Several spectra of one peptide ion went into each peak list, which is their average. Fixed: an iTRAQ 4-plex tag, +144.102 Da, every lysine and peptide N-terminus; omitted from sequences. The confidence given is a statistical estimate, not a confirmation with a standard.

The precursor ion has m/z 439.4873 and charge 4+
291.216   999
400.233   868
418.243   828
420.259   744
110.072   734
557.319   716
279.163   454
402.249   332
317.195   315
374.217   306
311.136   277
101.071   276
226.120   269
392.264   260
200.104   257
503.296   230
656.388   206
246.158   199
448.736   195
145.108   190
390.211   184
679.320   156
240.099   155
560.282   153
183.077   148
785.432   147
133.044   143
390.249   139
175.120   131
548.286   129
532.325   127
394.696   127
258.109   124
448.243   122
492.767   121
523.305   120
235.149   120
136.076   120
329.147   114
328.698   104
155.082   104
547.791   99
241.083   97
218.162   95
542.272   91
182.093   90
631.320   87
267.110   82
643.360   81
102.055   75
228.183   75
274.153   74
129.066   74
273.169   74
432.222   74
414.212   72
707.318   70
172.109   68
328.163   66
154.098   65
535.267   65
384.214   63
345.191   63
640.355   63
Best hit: TATPQQAQEVHEK (prob. 0.99)
Mods: only the fixed ones | Theoretical neutral mass: 1753.9202 Da | Matched intensity: 73%
Annotation:
immonium Q: 101.071
immonium E: 102.055
immonium H: 110.072
cleaved tag: 145.108
int QA-CO: 172.109
int QA: 200.104
a1: 218.162
int PQ: 226.120
int QE-H2O: 240.099
b1: 246.158
int QE: 258.109
int HE: 267.110
y3++: 279.163
y1: 291.216
int AQE-H2O: 311.136
b2: 317.195
int QQA: 328.163
y4++: 328.698
int AQE: 329.147
y5-H2O++: 384.214
a3: 390.249
b3-H2O: 400.233
y2-H2O: 402.249
b3: 418.243
y2: 420.259
y6-H2O++: 448.243
y6-NH3++: 448.736
y7++: 492.767
y8-H2O++: 547.791
y8-NH3++: 548.286
y3: 557.319
b5: 643.360
y4: 656.388
y5: 785.432

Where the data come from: The sample was prepared from Plasmodium falciparum. The method of fragmentation was HCD.